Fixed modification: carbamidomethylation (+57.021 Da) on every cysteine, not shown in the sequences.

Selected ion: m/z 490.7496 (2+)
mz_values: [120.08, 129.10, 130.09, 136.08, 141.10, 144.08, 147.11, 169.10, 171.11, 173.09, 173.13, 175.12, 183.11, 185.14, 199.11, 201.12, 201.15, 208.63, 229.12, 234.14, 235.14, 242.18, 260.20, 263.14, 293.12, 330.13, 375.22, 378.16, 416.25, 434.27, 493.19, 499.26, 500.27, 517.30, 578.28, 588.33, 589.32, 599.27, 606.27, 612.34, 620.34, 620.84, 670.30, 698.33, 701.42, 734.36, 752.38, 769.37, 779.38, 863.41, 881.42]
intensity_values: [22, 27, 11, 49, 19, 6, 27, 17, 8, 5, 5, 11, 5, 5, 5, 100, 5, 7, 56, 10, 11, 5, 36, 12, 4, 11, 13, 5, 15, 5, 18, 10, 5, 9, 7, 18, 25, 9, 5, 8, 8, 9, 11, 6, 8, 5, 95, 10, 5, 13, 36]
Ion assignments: {"y1-H2O": 129.10, "y1-NH3": 130.09, "imm Y": 136.08, "y1": 147.11, "a2": 201.12, "b2": 229.12, "internal YV-CO": 235.14, "y2-H2O": 242.18, "y2": 260.20, "internal YV": 263.14, "internal VDD": 330.13, "y3": 375.22, "internal YVD": 378.16, "internal YVDD": 493.19, "a5": 578.28, "y5": 589.32, "b5": 606.27, "y6": 752.38, "y7-H2O": 863.41, "y7": 881.42}
Call: VEYVDDIK 99%
PTMs: none
Error: -1.6 ppm
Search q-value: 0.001
Species: Caenorhabditis elegans
Measured neutral mass: 979.485 Da
Residues the ladder does not order: V4-D5

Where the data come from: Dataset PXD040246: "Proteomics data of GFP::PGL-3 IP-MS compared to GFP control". Source species: Caenorhabditis elegans. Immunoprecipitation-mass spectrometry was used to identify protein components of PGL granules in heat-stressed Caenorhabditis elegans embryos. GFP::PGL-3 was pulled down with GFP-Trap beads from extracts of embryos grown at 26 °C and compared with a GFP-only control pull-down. Conditions of this sample: material: embryos; treatment: heat stress (26 °C); extract: GFP-Trap immunoprecipitation. The protease here was trypsin. Note that the data were acquired on Orbitrap Exploris 480 with HCD fragmentation.